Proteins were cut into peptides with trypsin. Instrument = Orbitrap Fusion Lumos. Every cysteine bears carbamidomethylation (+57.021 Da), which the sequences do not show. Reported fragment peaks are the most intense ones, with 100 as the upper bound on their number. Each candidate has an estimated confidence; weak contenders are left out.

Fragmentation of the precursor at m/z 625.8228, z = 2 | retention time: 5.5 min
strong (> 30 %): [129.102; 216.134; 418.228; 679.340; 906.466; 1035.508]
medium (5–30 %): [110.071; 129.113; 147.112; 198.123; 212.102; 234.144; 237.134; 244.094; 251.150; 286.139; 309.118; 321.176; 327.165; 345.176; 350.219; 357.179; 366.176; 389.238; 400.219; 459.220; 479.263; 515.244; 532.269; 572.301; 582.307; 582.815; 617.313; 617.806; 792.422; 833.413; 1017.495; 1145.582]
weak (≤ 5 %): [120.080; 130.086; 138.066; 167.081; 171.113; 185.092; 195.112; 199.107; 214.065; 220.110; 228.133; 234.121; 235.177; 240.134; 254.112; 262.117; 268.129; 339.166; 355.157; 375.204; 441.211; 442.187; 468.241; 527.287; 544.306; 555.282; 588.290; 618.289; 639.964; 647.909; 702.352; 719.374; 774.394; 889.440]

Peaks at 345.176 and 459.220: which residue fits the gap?
They sit 114.044 apart, and that matches asparagine (N) (residue mass 114.043).

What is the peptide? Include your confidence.
SKENLFNPSSK - firm, 99%

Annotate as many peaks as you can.
120.080	Imm-F
129.102	y1-H2O
130.086	y1-NH3
147.112	y1
167.081	internal-PS-H2O
185.092	internal-PS
198.123	b2-H2O
199.107	b2-NH3
212.102	internal-NP
216.134	b2
228.133	internal-NL
234.121	internal-FN-CO
234.144	y2
244.094	internal-EN
262.117	internal-FN
321.176	y3
327.165	b3-H2O
339.166	internal-ENL-H2O
345.176	b3
357.179	internal-ENL
375.204	internal-NLF
400.219	y4-H2O
418.228	y4
441.211	b4-H2O
459.220	b4
515.244	y5-NH3
532.269	y5
544.306	a5
572.301	b5
582.307	y10(2+)
617.313	p-NH3(2+)
679.340	y6
719.374	b6
792.422	y7
833.413	b7
889.440	y8-NH3
906.466	y8
1017.495	b9
1035.508	y9

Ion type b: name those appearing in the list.
b2, b3, b4, b5, b6, b7 and b9.

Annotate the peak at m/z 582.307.
The m/z 582.307 peak is y10(2+), meaning the last 10 residues (KENLFNPSSK), charge 2+.

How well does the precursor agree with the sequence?
Theoretical m/z 625.8224; mass error +0.6 ppm.